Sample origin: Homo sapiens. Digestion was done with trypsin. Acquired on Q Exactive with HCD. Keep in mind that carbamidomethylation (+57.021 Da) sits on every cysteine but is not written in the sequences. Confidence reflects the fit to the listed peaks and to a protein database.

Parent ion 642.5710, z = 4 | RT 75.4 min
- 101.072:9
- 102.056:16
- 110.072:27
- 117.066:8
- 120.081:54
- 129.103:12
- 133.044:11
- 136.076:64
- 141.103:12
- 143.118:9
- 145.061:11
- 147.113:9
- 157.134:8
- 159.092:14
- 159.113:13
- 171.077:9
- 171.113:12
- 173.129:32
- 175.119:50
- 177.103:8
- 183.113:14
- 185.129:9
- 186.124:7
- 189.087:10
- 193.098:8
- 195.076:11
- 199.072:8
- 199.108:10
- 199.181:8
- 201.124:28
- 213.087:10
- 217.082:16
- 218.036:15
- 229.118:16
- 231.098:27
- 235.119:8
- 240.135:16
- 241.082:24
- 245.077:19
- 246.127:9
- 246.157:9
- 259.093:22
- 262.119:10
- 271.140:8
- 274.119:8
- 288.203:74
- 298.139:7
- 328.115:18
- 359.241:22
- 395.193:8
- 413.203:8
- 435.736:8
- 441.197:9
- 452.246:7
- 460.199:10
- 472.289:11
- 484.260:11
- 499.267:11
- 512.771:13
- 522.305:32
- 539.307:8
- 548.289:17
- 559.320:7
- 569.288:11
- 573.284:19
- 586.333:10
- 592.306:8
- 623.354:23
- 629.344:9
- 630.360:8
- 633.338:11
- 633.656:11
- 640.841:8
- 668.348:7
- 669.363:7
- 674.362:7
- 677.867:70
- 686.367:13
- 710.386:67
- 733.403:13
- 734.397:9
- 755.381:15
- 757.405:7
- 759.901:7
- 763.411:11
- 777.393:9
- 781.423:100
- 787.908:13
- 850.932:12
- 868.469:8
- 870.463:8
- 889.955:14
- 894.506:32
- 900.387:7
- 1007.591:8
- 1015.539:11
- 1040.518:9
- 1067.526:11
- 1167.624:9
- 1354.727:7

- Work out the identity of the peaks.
  175.119,y1 +R
288.203,y2 +I
668.348,y5 +HQD
755.381,y6 +S
868.469,y7 +I
1015.539,y8 +F
629.344,y9 2+ +K[GG]
1354.727,y10 +P
677.867,y10 2+
452.246,y10 3+
787.908,y12 2+ +GY
889.955,y14 2+ +GF
145.061,b2 +GS
499.267,y8-H2O 2+
240.135,b3-H2O
117.066,a2
262.119,int(GFG)
101.072,Imm-Q
102.056,Imm-E
110.072,Imm-H
120.081,Imm-F
136.076,Imm-Y

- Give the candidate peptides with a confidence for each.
  GSLDESSLGFGYPK[GG]FISHQDIR (0.99)

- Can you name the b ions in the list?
  b2.